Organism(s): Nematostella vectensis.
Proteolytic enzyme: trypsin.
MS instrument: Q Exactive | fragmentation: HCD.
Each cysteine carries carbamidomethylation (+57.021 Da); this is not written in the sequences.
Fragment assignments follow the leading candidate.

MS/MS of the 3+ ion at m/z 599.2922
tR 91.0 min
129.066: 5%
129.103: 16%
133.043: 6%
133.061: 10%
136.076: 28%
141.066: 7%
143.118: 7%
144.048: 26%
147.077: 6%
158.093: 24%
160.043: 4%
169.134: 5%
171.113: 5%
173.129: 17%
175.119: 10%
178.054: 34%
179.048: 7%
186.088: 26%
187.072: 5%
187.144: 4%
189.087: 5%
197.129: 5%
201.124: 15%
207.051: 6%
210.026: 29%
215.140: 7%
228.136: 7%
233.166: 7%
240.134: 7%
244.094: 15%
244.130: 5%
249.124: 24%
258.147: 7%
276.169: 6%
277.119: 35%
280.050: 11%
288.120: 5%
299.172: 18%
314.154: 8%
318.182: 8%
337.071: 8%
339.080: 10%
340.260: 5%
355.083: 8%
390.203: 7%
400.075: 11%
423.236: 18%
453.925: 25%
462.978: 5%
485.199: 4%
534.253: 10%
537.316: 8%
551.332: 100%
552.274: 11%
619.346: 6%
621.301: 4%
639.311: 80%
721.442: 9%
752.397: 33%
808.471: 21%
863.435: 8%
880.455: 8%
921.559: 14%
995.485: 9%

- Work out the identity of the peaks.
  {"y1": 175.119, "y3": 423.236, "y4": 552.274, "y5": 639.311, "y6": 752.397, "y7": 880.455, "y8": 995.485, "b2": 186.088, "b3": 299.172, "y5-H2O": 621.301, "y7-NH3": 863.435, "a2": 158.093, "internal TAD": 288.120}

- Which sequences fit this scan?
  NAINSETADQLSETFR, 0.99

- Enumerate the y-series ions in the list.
  y1, y3, y4, y5, y6, y7 and y8.

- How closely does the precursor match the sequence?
  Error +9.1 ppm vs. calculated m/z 599.2867.